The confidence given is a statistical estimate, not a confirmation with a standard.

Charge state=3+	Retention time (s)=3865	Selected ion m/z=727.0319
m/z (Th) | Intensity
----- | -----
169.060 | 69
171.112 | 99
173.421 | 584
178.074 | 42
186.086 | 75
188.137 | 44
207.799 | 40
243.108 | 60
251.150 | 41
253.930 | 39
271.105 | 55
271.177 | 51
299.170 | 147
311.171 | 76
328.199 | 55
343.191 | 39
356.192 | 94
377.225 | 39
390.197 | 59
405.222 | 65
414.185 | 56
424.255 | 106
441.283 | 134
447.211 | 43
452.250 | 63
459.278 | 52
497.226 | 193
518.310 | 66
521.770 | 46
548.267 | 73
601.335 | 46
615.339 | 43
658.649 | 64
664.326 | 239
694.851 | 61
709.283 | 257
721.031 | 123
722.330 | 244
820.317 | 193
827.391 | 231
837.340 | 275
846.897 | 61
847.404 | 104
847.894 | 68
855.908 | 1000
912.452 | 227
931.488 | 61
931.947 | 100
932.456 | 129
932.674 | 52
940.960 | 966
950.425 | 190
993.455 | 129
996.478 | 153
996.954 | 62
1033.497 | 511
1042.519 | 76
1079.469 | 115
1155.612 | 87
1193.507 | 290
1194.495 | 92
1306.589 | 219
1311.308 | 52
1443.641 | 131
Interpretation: LGQGIGPIHLNEIQC[Carboxymethyl]TGNEK
ID confidence: very high
PTMs: carboxymethylation on C15; Formula: C92H151N27O32S; Monoisotopic mass: 2178.0739 Da; Cleavages seen: 15 of 19; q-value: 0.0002; Protein: Lysyl oxidase homolog 2 (LOXL2, Q9Y4K0); Location: 381-400; Organism: Homo sapiens; Precursor neutral mass: 2178.074 Da; Order not shown by the fragments: P7-I8, T16-G17, N18-K20
Marked peaks: 390.20 y3, 548.27 y5, 709.28 y6, 837.34 y7, 950.43 y8, 1079.47 y9, 1193.51 y10, 1306.59 y11, 1443.64 y12, 722.33 y12++, 827.39 y14++, 855.91 y15++, 912.45 y16++, 940.96 y17++, 1033.50 y19++, 171.11 b2, 299.17 b3, 356.19 b4, 615.34 b12++, 820.32 y7-NH3, 846.90 y15-H2O++, 847.40 y15-NH3++, 931.95 y17-H2O++, 932.46 y17-NH3++, 996.48 y18-NH3++, 452.25 b5-NH3, 271.18 a3, 328.20 a4, 721.03 parent-H2O+++, 186.09 int. GQ, 243.11 int. GQG, 251.15 int. IH, 405.22 int. GPIH

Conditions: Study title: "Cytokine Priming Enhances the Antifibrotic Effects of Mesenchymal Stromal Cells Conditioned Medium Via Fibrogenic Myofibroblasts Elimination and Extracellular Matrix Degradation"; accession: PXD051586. Sample species: Homo sapiens. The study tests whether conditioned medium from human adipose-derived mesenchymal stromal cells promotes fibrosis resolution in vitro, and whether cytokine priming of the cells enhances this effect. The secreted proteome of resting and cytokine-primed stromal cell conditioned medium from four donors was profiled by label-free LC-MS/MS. Sample conditions: strain: adipose-derived mesenchymal stromal cells; material: conditioned medium; treatment: none (resting); extract: proteins retained on 3 kDa filter. Digestion of the proteins employed trypsin. Run on Orbitrap Fusion.